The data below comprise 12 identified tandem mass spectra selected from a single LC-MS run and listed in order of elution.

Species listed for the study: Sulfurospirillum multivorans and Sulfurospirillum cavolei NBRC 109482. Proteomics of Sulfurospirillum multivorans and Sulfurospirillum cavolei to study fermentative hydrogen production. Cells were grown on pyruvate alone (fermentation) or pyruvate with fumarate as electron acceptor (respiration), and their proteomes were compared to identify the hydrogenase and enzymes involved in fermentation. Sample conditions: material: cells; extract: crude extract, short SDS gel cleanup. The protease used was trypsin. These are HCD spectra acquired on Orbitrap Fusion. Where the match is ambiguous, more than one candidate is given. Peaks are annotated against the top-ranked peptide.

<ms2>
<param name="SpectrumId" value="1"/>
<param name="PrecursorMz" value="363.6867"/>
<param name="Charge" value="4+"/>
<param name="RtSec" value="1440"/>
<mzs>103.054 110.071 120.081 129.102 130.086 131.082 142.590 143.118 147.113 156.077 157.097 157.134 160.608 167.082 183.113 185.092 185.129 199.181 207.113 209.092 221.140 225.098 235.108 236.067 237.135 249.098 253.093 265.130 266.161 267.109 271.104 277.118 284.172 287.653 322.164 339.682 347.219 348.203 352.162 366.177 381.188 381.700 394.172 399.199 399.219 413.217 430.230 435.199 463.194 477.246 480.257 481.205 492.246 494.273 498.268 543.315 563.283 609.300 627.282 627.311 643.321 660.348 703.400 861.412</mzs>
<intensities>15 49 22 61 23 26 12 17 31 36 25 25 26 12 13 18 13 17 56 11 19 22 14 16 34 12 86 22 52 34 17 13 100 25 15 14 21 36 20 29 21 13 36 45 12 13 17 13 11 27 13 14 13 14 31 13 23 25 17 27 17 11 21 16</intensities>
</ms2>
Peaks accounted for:
- y1 +K, 147.113
- y2 +H, 284.172
- y2^2, 142.590
- y3 +D, 399.199
- y4 +V, 498.268
- y5 +E, 627.311
- y7 +SF, 861.412
- b4, 494.273
- b6^2 +PS, 339.682
- b7^2 +F, 413.217
- y1-18, 129.102
- y1-17, 130.086
- y2-18, 266.161
- y3-18, 381.188
- y4-18, 480.257
- y5-18, 609.300
- b3-18, 347.219
- b3-17, 348.203
- b4-17, 477.246
- b5-17^2, 287.653
- b6-18, 660.348
- int(VDH), 352.162
- int(VHE), 366.177
- int(EVDH), 481.205
- immonium H, 110.071
- immonium F, 120.081
Assignment: KVHEPSFEVDHK
P(correct): 99%
Calculated mass: 1450.7205 Da; Cleavages seen: 8 of 11; Protein: Methyl-accepting chemotaxis protein (SMUL_0810, A0AA86DXJ5); Precursor neutral mass: 1450.718 Da

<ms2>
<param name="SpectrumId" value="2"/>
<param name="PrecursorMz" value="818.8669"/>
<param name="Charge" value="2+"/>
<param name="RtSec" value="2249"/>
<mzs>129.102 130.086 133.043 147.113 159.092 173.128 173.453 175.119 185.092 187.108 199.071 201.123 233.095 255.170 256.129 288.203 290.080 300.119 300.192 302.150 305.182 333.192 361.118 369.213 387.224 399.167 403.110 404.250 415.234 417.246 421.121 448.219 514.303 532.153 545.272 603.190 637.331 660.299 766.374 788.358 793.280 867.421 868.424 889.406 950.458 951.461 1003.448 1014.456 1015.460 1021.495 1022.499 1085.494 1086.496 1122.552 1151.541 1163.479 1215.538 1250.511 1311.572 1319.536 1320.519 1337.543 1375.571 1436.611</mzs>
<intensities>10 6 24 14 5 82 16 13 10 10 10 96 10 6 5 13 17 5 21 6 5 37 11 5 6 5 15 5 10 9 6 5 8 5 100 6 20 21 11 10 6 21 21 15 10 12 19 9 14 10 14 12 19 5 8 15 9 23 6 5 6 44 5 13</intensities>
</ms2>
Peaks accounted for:
- y1 +K, 147.113
- y2 +W, 333.192
- y3 +D, 448.219
- y4 +P, 545.272
- y5 +D, 660.299
- y6 +Q, 788.358
- y7 +T, 889.406
- y8 +N, 1003.448
- y9 +C(cam), 1163.479
- y10 +S, 1250.511
- y11 +S, 1337.543
- y12 +V, 1436.611
- b2 +SI, 201.123
- b3 +V, 300.192
- b4 +S, 387.224
- y1-18, 129.102
- y1-17, 130.086
- y11-18, 1319.536
- y11-17, 1320.519
- b4-18, 369.213
- a2, 173.128
- int(VS), 187.108
- int(PDW), 399.167
- immonium C(cam), 133.043
- immonium W, 159.092
Assignment: SIVSSC(cam)NTQDPDWK
P(correct): 99%
Calculated mass: 1635.7199 Da; Cleavages seen: 12 of 13; Precursor neutral mass: 1635.719 Da
Probable co-eluting peptide: EMC(cam)EAM(ox)TEGYEIR [z=2] - y1 175.119, y2 288.203, y3 417.246, b3 421.121, y5 637.331, y6 766.374, y7 867.421, y8 1014.456, y9 1085.494

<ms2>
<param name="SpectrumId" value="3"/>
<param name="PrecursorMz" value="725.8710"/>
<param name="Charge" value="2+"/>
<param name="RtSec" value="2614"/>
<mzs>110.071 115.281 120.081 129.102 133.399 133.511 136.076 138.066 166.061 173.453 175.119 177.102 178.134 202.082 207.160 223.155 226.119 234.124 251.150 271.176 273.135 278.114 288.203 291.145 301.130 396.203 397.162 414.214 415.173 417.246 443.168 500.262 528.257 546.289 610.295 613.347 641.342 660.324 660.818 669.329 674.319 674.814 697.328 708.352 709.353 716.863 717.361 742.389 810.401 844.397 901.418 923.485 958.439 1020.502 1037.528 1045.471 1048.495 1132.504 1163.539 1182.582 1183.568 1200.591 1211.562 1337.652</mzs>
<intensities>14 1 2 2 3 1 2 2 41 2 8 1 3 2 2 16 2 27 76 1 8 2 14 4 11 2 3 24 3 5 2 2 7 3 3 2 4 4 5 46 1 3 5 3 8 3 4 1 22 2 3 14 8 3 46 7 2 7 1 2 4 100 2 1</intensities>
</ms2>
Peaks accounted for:
- y1 +R, 175.119
- y2 +L, 288.203
- y3 +E, 417.246
- y4 +E, 546.289
- y5 +Y, 709.353
- y6 +T, 810.401
- y7 +L, 923.485
- y8 +N, 1037.528
- y9 +Y, 1200.591
- y10 +H, 1337.652
- y10^2, 669.329
- b2 +IH, 251.150
- b3 +Y, 414.214
- b4 +N, 528.257
- b5 +L, 641.342
- b6 +T, 742.389
- b9 +YEE, 1163.539
- y2-17, 271.176
- y8-17, 1020.502
- y9-18, 1182.582
- y9-17, 1183.568
- y10-18^2, 660.324
- y10-17^2, 660.818
- b3-18, 396.203
- a2, 223.155
- a4, 500.262
- a5, 613.347
- prec-18^2, 716.863
- prec-17^2, 717.361
- int(HY-28), 273.135
- int(YN), 278.114
- int(HY), 301.130
- int(HYN), 415.173
- immonium H, 110.071
- immonium Y, 136.076
Assignment: IHYNLTYEELR
P(correct): 99%
Calculated mass: 1449.7252 Da; Cleavages seen: 10 of 10; Protein: Phosphoenolpyruvate carboxykinase (ATP) (pckA, A0AA86AKD5); Precursor neutral mass: 1449.727 Da

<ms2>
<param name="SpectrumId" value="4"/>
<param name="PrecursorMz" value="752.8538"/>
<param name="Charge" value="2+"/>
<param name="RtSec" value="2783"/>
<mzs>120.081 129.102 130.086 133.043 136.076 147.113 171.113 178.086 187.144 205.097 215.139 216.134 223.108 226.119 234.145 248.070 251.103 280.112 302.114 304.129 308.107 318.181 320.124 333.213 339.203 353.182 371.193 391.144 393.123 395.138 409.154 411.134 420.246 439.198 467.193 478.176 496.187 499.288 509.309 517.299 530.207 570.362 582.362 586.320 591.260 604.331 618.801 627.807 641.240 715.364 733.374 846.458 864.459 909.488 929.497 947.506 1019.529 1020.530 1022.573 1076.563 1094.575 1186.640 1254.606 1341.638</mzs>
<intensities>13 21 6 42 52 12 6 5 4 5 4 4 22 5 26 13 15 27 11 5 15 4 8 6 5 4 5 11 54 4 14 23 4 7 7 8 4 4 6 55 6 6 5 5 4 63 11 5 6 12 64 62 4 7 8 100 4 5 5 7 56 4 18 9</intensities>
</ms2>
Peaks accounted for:
- y1 +K, 147.113
- y2 +S, 234.145
- y3 +V, 333.213
- y4 +S, 420.246
- y5 +P, 517.299
- y6 +S, 604.331
- y7 +E, 733.374
- y8 +L, 846.458
- y9 +T, 947.506
- y10 +F, 1094.575
- y11 +C(cam), 1254.606
- y11^2, 627.807
- y12 +S, 1341.638
- b2 +YS, 251.103
- b3 +C(cam), 411.134
- y1-18, 129.102
- y1-17, 130.086
- y2-18, 216.134
- y5-18, 499.288
- y6-18, 586.320
- y7-18, 715.364
- y9-18, 929.497
- y10-18, 1076.563
- y11-18^2, 618.801
- b3-18, 393.123
- b5-18, 641.240
- a2, 223.108
- int(TL-28), 187.144
- int(TL), 215.139
- int(SC(cam)), 248.070
- int(C(cam)F-28), 280.112
- int(C(cam)F), 308.107
- int(SPSV), 371.193
- int(C(cam)FT-18), 391.144
- int(SC(cam)F), 395.138
- int(C(cam)FT), 409.154
- int(SC(cam)FT), 496.187
- immonium F, 120.081
- immonium C(cam), 133.043
- immonium Y, 136.076
Assignment: YSC(cam)FTLESPSVSK
P(correct): 99%
Calculated mass: 1503.6915 Da; Cleavages seen: 12 of 12; Protein: RNA-binding domain-containing protein (SMUL_1975, A0AA86E035); Precursor neutral mass: 1503.693 Da

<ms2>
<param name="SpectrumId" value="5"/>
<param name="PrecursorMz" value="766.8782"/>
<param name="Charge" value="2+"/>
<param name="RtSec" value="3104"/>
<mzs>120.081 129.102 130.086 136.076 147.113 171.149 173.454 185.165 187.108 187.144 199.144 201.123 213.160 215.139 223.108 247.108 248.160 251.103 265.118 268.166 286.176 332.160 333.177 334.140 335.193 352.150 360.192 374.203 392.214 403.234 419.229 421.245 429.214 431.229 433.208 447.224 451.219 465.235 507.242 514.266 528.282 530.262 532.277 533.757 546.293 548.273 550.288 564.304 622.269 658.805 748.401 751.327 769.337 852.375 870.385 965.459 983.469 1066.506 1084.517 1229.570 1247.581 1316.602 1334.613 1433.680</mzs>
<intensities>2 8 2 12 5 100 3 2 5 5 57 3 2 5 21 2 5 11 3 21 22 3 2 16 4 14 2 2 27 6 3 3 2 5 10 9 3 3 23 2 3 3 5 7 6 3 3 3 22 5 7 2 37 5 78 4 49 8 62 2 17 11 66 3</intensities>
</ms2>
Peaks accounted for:
- y1 +K, 147.113
- y2 +T, 248.160
- y3 +S, 335.193
- y4 +G, 392.214
- y5 +D, 507.242
- y6 +D, 622.269
- y7 +F, 769.337
- y8 +T, 870.385
- y9 +L, 983.469
- y10 +T, 1084.517
- y11 +Y, 1247.581
- y12 +S, 1334.613
- y13 +V, 1433.680
- b2 +VV, 199.144
- b3 +S, 286.176
- b5 +YT, 550.288
- y1-18, 129.102
- y1-17, 130.086
- y4-18, 374.203
- y7-18, 751.327
- y8-18, 852.375
- y9-18, 965.459
- y10-18, 1066.506
- y10-18^2, 533.757
- y11-18, 1229.570
- y12-18, 1316.602
- y12-18^2, 658.805
- b3-18, 268.166
- b4-18, 431.229
- b5-18, 532.277
- a2, 171.149
- int(VS), 187.108
- int(TL-28), 187.144
- int(TL), 215.139
- int(SY-28), 223.108
- int(YT-18), 247.108
- int(SY), 251.103
- int(YT), 265.118
- int(SYT-18), 334.140
- int(SYT), 352.150
- int(VSYT), 451.219
- int(SYTL), 465.235
- immonium F, 120.081
- immonium Y, 136.076
Assignment: VVSYTLTFDDGSTK
P(correct): 99%
Calculated mass: 1531.7406 Da; Cleavages seen: 13 of 13; Protein: Pyrimidine/purine nucleoside phosphorylase (ppnP, A0AA86AM80); Precursor neutral mass: 1531.742 Da

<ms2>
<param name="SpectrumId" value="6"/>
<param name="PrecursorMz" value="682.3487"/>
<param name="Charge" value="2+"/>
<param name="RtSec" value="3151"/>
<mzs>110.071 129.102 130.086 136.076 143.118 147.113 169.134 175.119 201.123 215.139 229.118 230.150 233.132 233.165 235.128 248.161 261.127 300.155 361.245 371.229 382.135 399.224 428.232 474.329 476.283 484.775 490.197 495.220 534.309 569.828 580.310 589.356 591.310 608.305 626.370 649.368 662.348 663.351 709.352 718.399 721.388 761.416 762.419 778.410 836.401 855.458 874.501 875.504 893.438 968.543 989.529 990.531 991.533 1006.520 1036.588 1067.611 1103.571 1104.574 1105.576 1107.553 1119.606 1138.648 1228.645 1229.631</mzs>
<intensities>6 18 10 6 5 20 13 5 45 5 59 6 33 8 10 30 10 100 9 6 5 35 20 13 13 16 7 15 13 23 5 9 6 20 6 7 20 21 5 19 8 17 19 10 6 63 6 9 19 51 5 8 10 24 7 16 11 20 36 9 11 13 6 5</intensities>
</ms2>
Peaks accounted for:
- y1 +R, 175.119
- y4 +SLT, 476.283
- y5 +D, 591.310
- y6 +A, 662.348
- y7 +V, 761.416
- y8 +L, 874.501
- y9 +D, 989.529
- y10 +N, 1103.571
- b2 +M(ox)I, 261.127
- b4 +ND, 490.197
- a2, 233.132
Assignment: M(ox)INDLVADSLTR
P(correct): 90%
Calculated mass: 1362.6813 Da; Cleavages seen: 8 of 11; Protein: Small ribosomal subunit protein uS8 (rpsH, A0AA86AQM2); Precursor neutral mass: 1362.683 Da

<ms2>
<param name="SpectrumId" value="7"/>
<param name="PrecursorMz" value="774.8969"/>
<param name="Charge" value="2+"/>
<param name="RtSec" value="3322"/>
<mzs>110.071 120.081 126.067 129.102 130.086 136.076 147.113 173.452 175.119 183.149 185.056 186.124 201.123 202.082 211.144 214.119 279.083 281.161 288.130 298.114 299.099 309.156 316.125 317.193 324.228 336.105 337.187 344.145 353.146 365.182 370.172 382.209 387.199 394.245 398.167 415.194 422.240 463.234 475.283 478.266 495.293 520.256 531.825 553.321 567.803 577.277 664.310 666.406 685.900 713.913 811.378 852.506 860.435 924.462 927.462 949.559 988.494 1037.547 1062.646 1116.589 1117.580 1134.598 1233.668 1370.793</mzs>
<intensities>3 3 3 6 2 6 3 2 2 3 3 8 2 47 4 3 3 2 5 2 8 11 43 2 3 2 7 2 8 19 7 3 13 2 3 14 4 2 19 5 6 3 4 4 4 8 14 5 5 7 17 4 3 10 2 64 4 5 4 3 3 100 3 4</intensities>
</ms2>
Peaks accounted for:
- y1 +K, 147.113
- y4 +GMQ, 463.234
- y5 +G, 520.256
- y6 +G, 577.277
- y7 +S, 664.310
- y8 +F, 811.378
- y9 +L, 924.462
- y10 +L, 1037.547
- y11 +P, 1134.598
- y11^2, 567.803
- y12 +V, 1233.668
- b2 +SN, 202.082
- b3 +N, 316.125
- b4 +V, 415.194
- y1-18, 129.102
- y1-17, 130.086
- y11-18, 1116.589
- y11-17, 1117.580
- b2-17, 185.056
- b3-18, 298.114
- b3-17, 299.099
- b4-17, 398.167
- a3, 288.130
- a4, 387.199
- int(PL-28), 183.149
- int(NV-28), 186.124
- int(PL), 211.144
- int(NV), 214.119
- int(PLL), 324.228
- immonium F, 120.081
Assignment: SNNVPLLFSGGGMQK
P(correct): 99%
Calculated mass: 1547.7766 Da; Cleavages seen: 11 of 14; Protein: DUF218 domain-containing protein (SMUL_0123, A0AA86AIM9); Precursor neutral mass: 1547.779 Da

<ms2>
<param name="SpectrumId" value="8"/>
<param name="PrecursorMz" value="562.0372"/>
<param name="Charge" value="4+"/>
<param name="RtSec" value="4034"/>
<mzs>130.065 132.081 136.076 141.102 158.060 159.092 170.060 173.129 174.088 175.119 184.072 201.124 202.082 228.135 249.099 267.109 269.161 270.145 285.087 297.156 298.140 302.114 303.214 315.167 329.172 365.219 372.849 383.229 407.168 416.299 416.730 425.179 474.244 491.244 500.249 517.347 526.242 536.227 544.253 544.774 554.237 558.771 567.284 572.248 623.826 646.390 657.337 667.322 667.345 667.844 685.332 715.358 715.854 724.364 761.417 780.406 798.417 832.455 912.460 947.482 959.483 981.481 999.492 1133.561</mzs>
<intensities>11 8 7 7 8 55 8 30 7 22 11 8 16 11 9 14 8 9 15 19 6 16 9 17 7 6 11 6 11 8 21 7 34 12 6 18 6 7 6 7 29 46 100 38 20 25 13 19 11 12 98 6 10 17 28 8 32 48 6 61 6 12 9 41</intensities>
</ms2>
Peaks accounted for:
- y1 +R, 175.119
- y2 +K, 303.214
- y3 +I, 416.299
- y4 +T, 517.347
- y5 +E, 646.390
- y6 +D, 761.417
- y7 +A, 832.455
- y7^2, 416.730
- y8 +D, 947.482
- y8^2, 474.244
- y9 +W, 1133.561
- y9^2, 567.284
- y10^2 +I, 623.826
- y11^2 +S, 667.345
- y12^2 +N, 724.364
- b2 +EH, 267.109
- b4 +GT, 425.179
- b5 +F, 572.248
- b6 +L, 685.332
- b7 +L, 798.417
- b8 +N, 912.460
- b9 +S, 999.492
- b9^2, 500.249
- y9-17^2, 558.771
- y12-18^2, 715.358
- y12-17^2, 715.854
- b2-18, 249.099
- b4-18, 407.168
- b5-18, 554.237
- b6-18, 667.322
- b7-18, 780.406
- b9-18, 981.481
- b9-18^2, 491.244
- a5, 544.253
- a6, 657.337
- int(SI-28), 173.129
- int(NS-28), 174.088
- int(NS-18), 184.072
- int(SI), 201.124
- int(NS), 202.082
- int(LN), 228.135
- int(LNS-18), 297.156
- int(WD), 302.114
- int(LNS), 315.167
- immonium W, 159.092
- y11^2+i, 667.844
Assignment: EHGTFLLNSIWDADETIKR
P(correct): 99%
Calculated mass: 2244.1175 Da; Cleavages seen: 16 of 18; Protein: Pyruvate-ferredoxin/flavodoxin oxidoreductase (por, A0AA86AQI5); Precursor neutral mass: 2244.120 Da

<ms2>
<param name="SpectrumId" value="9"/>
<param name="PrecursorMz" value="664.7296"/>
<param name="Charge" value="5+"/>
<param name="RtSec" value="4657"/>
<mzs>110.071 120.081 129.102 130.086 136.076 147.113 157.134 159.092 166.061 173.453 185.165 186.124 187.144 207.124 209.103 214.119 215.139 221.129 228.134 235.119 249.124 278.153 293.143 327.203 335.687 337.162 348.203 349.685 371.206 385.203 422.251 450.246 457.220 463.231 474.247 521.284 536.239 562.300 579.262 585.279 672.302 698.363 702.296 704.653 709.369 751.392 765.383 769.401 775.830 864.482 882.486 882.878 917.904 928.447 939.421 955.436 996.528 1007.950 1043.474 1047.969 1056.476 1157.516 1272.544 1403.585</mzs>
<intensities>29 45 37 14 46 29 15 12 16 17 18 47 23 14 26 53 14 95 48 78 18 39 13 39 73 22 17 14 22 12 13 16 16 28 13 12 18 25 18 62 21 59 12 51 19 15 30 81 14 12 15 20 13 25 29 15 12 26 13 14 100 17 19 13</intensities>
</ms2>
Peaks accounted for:
- y1 +K, 147.113
- y2 +M, 278.153
- y4 +EE, 536.239
- y6 +TK, 765.383
- y7 +Y, 928.447
- y8 +D, 1043.474
- y9 +N, 1157.516
- y9^2, 579.262
- y10 +D, 1272.544
- y11 +M, 1403.585
- y11^2, 702.296
- y12^2 +F, 775.830
- y14^2 +DV, 882.878
- y15^2 +I, 939.421
- y16^2 +H, 1007.950
- y16^3, 672.302
- y17^2 +P, 1056.476
- y17^3, 704.653
- b2 +TF, 249.124
- b4 +AH, 457.220
- b5 +Q, 585.279
- b5^2, 293.143
- b6 +I, 698.363
- b6^2, 349.685
- b7 +A, 769.401
- b7^2, 385.203
- b8 +L, 882.486
- b9 +N, 996.528
- y1-18, 129.102
- y1-17, 130.086
- y17-17^2, 1047.969
- b7-18, 751.392
- b8-18, 864.482
- a2, 221.129
- int(NV-28), 186.124
- int(PH-28), 207.124
- int(AH), 209.103
- int(NV), 214.119
- int(LN), 228.134
- int(PH), 235.119
- int(LNV), 327.203
- int(AHQ), 337.162
- int(IPH), 348.203
- int(AHQI), 450.246
- int(PHID), 463.231
- int(PHIDV), 562.300
- int(PHIDVF), 709.369
- immonium H, 110.071
- immonium F, 120.081
- immonium Y, 136.076
Assignment: TFAHQIALNVIPHIDVFMDNDYTKEEMK
P(correct): 99%
Calculated mass: 3318.6053 Da; Cleavages seen: 21 of 27; Protein: Aspartate-semialdehyde dehydrogenase (asd, A0AA86ALF7); Precursor neutral mass: 3318.612 Da

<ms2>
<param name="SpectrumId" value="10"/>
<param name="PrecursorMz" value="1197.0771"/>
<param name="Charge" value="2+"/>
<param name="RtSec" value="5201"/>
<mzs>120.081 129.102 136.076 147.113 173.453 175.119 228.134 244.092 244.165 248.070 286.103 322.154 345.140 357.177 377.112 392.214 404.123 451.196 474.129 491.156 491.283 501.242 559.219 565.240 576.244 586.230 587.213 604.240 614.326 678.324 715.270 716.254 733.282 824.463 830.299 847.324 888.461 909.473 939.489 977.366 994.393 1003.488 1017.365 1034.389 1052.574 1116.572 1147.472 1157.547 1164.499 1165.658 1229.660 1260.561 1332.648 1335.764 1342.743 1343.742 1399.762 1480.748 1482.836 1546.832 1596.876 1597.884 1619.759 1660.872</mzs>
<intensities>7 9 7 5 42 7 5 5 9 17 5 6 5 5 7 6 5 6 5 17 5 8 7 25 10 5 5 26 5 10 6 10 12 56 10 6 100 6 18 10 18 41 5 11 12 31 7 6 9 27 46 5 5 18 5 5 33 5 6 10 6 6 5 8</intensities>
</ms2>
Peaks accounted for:
- y1 +R, 175.119
- y2 +M(ox), 322.154
- y3 +E, 451.196
- y4 +N, 565.240
- y5 +L, 678.324
- y7 +PL, 888.461
- y8 +D, 1003.488
- y9 +I, 1116.572
- y10 +I, 1229.660
- y11 +I, 1342.743
- y12 +G, 1399.762
- y13 +F, 1546.832
- y14 +N, 1660.872
- b2 +SC(cam), 248.070
- b3 +E, 377.112
- b4 +N, 491.156
- b5 +L, 604.240
- b6 +E, 733.282
- b7 +N, 847.324
- b8 +F, 994.393
- b10 +GI, 1164.499
- y4-64, 501.242
- y5-64, 614.326
- y7-64, 824.463
- y8-64, 939.489
- y9-64, 1052.574
- y10-64, 1165.658
- y12-64, 1335.764
- y13-64, 1482.836
- y14-64, 1596.876
- b4-17, 474.129
- b5-18, 586.230
- b5-17, 587.213
- b6-18, 715.270
- b6-17, 716.254
- b7-17, 830.299
- b8-17, 977.366
- b9-17, 1034.389
- b10-17, 1147.472
- b11-17, 1260.561
- a5, 576.244
- int(NL), 228.134
- int(EN), 244.092
- int(ENL), 357.177
- int(C(cam)EN), 404.123
- immonium F, 120.081
- y11+i, 1343.742
- y14-64+i, 1597.884
Assignment: SC(cam)ENLENFGIIIDPLLNEM(ox)R
P(correct): 99%
Calculated mass: 2392.1403 Da; Cleavages seen: 17 of 19; Protein: Acetate kinase (ackA, A0AA86ALM5); Precursor neutral mass: 2392.140 Da

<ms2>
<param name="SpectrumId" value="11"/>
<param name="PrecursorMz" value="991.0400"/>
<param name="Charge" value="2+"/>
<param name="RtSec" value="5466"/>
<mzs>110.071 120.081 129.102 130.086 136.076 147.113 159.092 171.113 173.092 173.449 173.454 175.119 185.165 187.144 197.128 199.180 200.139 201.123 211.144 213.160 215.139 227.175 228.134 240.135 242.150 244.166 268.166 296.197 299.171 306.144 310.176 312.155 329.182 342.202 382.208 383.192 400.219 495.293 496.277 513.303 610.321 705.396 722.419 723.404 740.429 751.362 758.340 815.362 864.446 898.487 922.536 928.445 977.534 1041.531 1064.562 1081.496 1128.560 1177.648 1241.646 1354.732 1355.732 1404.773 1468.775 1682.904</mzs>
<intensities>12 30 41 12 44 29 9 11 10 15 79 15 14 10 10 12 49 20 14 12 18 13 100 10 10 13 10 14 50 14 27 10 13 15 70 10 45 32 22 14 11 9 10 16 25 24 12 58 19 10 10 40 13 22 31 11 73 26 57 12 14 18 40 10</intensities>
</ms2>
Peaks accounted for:
- y1 +K, 147.113
- y2 +Y, 310.176
- y4 +SV, 496.277
- y6 +M(ox)D, 758.340
- y7 +G, 815.362
- y8 +L, 928.445
- y9 +L, 1041.531
- y10 +S, 1128.560
- y11 +L, 1241.646
- y12 +L, 1354.732
- y13 +N, 1468.775
- y15 +TI, 1682.904
- b2 +NL, 228.134
- b3 +A, 299.171
- b4 +T, 400.219
- b5 +I, 513.303
- b7 +NL, 740.429
- y1-18, 129.102
- y1-17, 130.086
- y7-64, 751.362
- y8-64, 864.446
- y9-64, 977.534
- y10-64, 1064.562
- y11-64, 1177.648
- y13-64, 1404.773
- b4-18, 382.208
- b4-17, 383.192
- b5-18, 495.293
- b6-17, 610.321
- b7-18, 722.419
- b7-17, 723.404
- b9-18, 922.536
- a2, 200.139
- int(LG), 171.113
- int(AT), 173.092
- int(TI-28), 187.144
- int(TI-18), 197.128
- int(LL-28), 199.180
- int(LS), 201.123
- int(TI), 215.139
- int(LL), 227.175
- int(TIN), 329.182
- immonium Y, 136.076
- y12+i, 1355.732
Assignment: NLATINLLSLLGM(ox)DSVYK
P(correct): 99%
Calculated mass: 1980.0602 Da; Cleavages seen: 14 of 17; Protein: Peptidoglycan glycosyltransferase (SMUL_2303, A0AA86AQ06); Precursor neutral mass: 1980.065 Da

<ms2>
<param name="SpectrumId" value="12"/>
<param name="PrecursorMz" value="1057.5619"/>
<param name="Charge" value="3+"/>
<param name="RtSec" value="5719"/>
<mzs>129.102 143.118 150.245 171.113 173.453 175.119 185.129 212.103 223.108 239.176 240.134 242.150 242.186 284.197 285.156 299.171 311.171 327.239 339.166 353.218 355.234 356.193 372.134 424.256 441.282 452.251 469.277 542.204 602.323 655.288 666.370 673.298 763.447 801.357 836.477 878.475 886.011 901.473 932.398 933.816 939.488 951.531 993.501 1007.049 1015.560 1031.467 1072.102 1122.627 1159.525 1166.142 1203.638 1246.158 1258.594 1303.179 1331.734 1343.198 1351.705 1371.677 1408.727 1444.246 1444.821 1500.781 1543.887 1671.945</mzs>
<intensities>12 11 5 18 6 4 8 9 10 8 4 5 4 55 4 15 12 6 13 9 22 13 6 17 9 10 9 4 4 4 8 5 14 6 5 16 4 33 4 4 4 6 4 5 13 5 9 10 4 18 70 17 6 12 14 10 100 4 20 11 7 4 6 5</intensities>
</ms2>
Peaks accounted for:
- y1 +R, 175.119
- y6, 763.447
- y7 +D, 878.475
- y8 +D, 993.501
- y10 +PL, 1203.638
- y10^2, 602.323
- y11 +K, 1331.734
- y11^2, 666.370
- y12 +L, 1444.821
- y13 +V, 1543.887
- y14 +Q, 1671.945
- y14^2, 836.477
- y15^2 +V, 886.011
- y16^2 +M, 951.531
- y17^2 +Q, 1015.560
- y18^2 +I, 1072.102
- y19^2 +T, 1122.627
- y20^2 +S, 1166.142
- y21^2 +C(cam), 1246.158
- y22^2 +N, 1303.179
- y23^2 +P, 1351.705
- y24^2 +N, 1408.727
- y25^2 +A, 1444.246
- y26^2 +I, 1500.781
- b2 +GI, 171.113
- b3 +I, 284.197
- b4 +A, 355.234
- b5 +N, 469.277
- y17-17^2, 1007.049
- y23-17^2, 1343.198
- b5-17, 452.251
- a2, 143.118
- a4, 327.239
- a5, 441.282
- int(IA), 185.129
- int(NP), 212.103
- int(IQ), 242.150
- int(LK), 242.186
- int(IAN), 299.171
- int(PNC(cam)), 372.134
- int(PNC(cam)STI), 673.298
Assignment: GIIANPNC(cam)STIQMVQVLKPLDDLFNITR
P(correct): 99%
Calculated mass: 3169.6628 Da; Cleavages seen: 21 of 27; Protein: Aspartate-semialdehyde dehydrogenase (asd, A0AA86ALF7); Precursor neutral mass: 3169.664 Da